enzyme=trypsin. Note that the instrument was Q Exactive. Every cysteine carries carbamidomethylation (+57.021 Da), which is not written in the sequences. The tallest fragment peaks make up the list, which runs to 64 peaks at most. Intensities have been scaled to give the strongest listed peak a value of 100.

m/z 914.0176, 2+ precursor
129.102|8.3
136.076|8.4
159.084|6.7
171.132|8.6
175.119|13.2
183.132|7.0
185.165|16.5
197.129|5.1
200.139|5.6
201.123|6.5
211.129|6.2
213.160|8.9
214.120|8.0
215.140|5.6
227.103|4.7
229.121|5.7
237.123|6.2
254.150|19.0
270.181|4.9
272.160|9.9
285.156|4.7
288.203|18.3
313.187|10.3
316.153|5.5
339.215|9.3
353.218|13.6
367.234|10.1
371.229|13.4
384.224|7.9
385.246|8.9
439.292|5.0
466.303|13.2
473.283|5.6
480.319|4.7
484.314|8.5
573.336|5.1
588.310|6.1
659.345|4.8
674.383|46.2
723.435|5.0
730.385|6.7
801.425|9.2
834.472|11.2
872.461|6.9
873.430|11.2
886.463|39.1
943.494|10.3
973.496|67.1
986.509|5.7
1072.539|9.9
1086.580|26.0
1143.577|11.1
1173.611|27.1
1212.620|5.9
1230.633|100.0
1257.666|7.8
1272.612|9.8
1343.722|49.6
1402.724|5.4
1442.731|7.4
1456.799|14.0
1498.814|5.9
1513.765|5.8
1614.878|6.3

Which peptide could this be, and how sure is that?
* VIGTLLGSISPDGTVEIR: firm

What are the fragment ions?
y1 175.119, y2 288.203, y6 674.383, y8 886.463, y9 973.496, y10 1086.580, y11 1173.611, y12 1230.633, y13 1343.722, y14 1456.799, y16 1614.878, b2 213.160, b3 270.181, b4 371.229, b5 484.314, y12-H2O 1212.620, b4-H2O 353.218, b5-H2O 466.303, b8-H2O 723.435, a2 185.165, internal TL-H2O 197.129, internal SI 201.123, internal TL 215.140, internal IGT-H2O 254.150, internal IGT 272.160, internal IGTL 385.246

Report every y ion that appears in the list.
y1, y2, y6, y8, y9, y10, y11, y12, y13, y14 and y16.

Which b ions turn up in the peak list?
b2, b3, b4 and b5.

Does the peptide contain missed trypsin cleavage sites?
No missed cleavages.